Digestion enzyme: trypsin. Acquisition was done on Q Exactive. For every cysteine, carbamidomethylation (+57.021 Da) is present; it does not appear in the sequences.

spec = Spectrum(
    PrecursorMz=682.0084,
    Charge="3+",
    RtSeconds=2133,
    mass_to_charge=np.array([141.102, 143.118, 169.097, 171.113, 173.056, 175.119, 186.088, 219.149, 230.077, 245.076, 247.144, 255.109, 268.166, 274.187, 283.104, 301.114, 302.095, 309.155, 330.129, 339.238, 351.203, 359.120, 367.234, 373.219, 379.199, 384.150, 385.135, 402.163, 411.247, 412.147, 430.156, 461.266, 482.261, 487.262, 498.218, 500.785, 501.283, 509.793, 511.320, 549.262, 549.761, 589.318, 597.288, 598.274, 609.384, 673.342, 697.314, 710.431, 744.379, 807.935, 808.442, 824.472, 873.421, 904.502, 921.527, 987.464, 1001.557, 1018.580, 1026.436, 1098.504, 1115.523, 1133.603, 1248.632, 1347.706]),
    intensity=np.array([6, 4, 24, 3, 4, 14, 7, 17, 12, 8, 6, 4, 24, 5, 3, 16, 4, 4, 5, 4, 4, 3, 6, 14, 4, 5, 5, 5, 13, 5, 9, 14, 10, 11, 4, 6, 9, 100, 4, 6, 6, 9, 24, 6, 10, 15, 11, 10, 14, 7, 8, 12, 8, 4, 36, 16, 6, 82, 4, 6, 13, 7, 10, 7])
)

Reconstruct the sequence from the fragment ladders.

Neutral precursor mass: 2043.003 Da, from m/z 682.0084 at charge 3+.

The y ions, taken from the C-terminus, build up from water plus a proton (19.018):
y1 175.119: +156.101 = R
y2 274.187: +99.068 = V
y3 411.247: +137.060 = H
y5 609.384: +198.137 = perhaps V + V
y6 710.431: +101.047 = T
y7 824.472: +114.041 = N
y8 921.527: +97.055 = P
y9 1018.580: +97.053 = P
y10 1133.603: +115.023 = D
y11 1248.632: +115.029 = D
y12 1347.706: +99.074 = V
Difference between MH+ and the last y ion: 696.30 = a stretch that the mass alone does not identify

The b series is read from the N-terminus and starts from a proton (1.007):
b 186.088: +185.081 = possibly A + N, or G + Q
b 301.114: +115.026 = D
b 430.156: +129.042 = E
b 697.314: +267.158 = a stretch that the mass alone does not identify
b 1026.436: +329.122 = a stretch that the mass alone does not identify

Reading, N- to C-terminus: [gap 185.081]DE[gap 267.158]VDDPPNT[gap 198.137]HVR (unresolved stretches are given as masses).

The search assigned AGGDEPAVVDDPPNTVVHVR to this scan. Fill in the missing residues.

AGG accounts for the 185.081 gap (calc. 185.080).
PAV accounts for the 267.158 gap (calc. 267.158).
VV accounts for the 198.137 gap (calc. 198.137).
Total: 2043.002 Da calculated, 2043.003 Da from the precursor.

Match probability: 99%
What each peak is: int PA-CO (141.10); int AV-CO (143.12); int PA (169.10); int AV (171.11); int GD (173.06); y1 (175.12); b3 (186.09); int GGD (230.08); int DE (245.08); int PAV (268.17); y2 (274.19); b4-H2O (283.10); b4 (301.11); int PPN (309.16); int VDD (330.13); int GGDE (359.12); int PAVV (367.23); a5 (402.16); y3 (411.25); b5-H2O (412.15); b5 (430.16); y8 2+ (461.27); int PAVVD (482.26); y9-H2O 2+ (500.79); y9-NH3 2+ (501.28); y9 2+ (509.79); int PAVVDD (597.29); y5 (609.38); b8 (697.31); y6 (710.43); y15 2+ (807.94); y15 2+ 13C (808.44); y7 (824.47); y8-NH3 (904.50); y8 (921.53); y9-NH3 (1001.56); y9 (1018.58); b11 (1026.44); y10 (1133.60); y11 (1248.63); y12 (1347.71)
Further peaks fit a co-eluting peptide: FVQNEAWNPTR/2 at m/z 681.33, with b2 (247.14); y3 (373.22); y4 (487.26); y5 (673.34); y6 (744.38); y7 (873.42); y8 (987.46); y9 (1115.52)